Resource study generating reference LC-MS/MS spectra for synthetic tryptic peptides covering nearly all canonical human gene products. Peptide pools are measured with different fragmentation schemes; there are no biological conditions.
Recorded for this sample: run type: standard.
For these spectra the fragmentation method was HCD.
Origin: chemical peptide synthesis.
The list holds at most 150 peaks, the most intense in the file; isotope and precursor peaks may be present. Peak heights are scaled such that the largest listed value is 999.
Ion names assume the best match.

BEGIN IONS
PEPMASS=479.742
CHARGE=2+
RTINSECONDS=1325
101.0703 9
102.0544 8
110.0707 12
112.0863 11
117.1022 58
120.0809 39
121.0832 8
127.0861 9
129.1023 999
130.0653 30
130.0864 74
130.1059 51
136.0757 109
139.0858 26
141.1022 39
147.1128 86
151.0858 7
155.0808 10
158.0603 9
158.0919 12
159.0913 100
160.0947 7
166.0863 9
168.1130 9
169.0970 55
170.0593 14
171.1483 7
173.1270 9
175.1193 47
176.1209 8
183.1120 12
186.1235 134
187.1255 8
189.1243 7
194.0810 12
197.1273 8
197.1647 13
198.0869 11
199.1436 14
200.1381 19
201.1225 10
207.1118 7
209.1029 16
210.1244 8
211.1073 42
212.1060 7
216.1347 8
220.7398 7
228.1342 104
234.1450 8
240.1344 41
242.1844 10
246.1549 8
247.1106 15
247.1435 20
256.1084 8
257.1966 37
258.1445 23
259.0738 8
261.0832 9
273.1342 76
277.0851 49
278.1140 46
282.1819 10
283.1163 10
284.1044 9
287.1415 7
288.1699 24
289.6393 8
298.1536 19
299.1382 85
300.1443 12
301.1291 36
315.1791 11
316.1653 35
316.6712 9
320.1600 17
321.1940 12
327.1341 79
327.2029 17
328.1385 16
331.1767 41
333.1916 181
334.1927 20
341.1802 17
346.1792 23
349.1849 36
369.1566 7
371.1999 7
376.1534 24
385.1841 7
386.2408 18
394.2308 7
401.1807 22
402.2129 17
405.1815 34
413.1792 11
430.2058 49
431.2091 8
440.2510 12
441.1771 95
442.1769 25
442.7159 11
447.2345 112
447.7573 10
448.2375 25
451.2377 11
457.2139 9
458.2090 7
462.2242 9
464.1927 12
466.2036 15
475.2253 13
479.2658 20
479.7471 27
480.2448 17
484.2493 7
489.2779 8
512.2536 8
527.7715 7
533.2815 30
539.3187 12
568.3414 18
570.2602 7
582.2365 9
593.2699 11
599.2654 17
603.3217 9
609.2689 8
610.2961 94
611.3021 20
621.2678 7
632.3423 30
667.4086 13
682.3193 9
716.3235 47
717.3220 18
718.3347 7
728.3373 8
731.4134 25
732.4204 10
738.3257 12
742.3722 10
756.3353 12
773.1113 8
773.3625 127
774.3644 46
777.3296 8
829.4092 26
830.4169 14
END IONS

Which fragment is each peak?
y1	147.1128
y2	333.1916
y3	447.2345
y4	610.2961
y5	773.3625
b2	186.1235
b3	349.1849
b4	512.2536
y1-H2O	129.1023
y1-NH3	130.0864
y2-H2O	315.1791
y2-NH3	316.1653
y3-NH3	430.2058
y4-NH3	593.2699
y5-NH3	756.3353
y6-NH3++	442.7159
b2-H2O	168.1130
b2-NH3	169.0970
b3-H2O	331.1767
b5-NH3	609.2689
a3	321.1940
internal-YYN	441.1771
internal-YNW	464.1927
imm(Y)	136.0757
imm(W)	159.0913
y1-H2O isotope	130.1059
imm(W) isotope	160.0947
b2 isotope	187.1255
y2 isotope	334.1927
y3-NH3 isotope	431.2091
internal-YYN isotope	442.1769
y3 isotope	448.2375
y4 isotope	611.3021
y5 isotope	774.3644

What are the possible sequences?
GKYYNWK
Match confidence: high, 99%
Other possibilities: none close